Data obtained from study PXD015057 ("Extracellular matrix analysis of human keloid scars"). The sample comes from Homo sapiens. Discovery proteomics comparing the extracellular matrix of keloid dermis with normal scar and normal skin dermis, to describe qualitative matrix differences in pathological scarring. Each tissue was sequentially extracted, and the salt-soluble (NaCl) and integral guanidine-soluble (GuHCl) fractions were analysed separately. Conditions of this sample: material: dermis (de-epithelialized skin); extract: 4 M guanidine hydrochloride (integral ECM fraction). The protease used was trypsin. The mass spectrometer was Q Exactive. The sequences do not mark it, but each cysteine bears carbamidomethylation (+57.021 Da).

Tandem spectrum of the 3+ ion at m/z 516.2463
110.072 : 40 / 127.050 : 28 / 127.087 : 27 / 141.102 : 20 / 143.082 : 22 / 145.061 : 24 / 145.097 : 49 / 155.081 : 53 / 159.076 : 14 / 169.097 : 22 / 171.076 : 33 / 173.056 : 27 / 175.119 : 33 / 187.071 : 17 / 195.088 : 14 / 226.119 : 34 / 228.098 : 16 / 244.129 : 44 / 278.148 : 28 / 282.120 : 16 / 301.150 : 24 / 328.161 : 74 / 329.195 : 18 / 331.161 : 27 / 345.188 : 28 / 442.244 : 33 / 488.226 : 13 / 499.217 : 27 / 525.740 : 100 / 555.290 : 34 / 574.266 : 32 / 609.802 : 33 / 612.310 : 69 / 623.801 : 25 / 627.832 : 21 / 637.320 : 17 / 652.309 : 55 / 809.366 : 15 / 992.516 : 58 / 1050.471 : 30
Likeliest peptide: DGTSGHP(+15.99)GPIGP(+15.99)P(+15.99)GPR (confidence 0.55); alternatively DGTSGHP(+15.99)GPIGPP(+15.99)GP(+15.99)R (confidence 0.05); alternatively DGTSGHP(+15.99)GPIGP(+15.99)PGP(+15.99)R (confidence 0.05); alternatively none of these (confidence 0.35)
The fragments leave the site open.
Precursor neutral mass: 1545.717 Da
Assignments (first sequence): imm. H 110.07; a2 145.06; b2 173.06; y1 175.12; y5^2+ 278.15; int SGH 282.12; y3 329.20; y4 442.24; y5 555.29; y6 612.31; y13^2+ 637.32; y10 992.52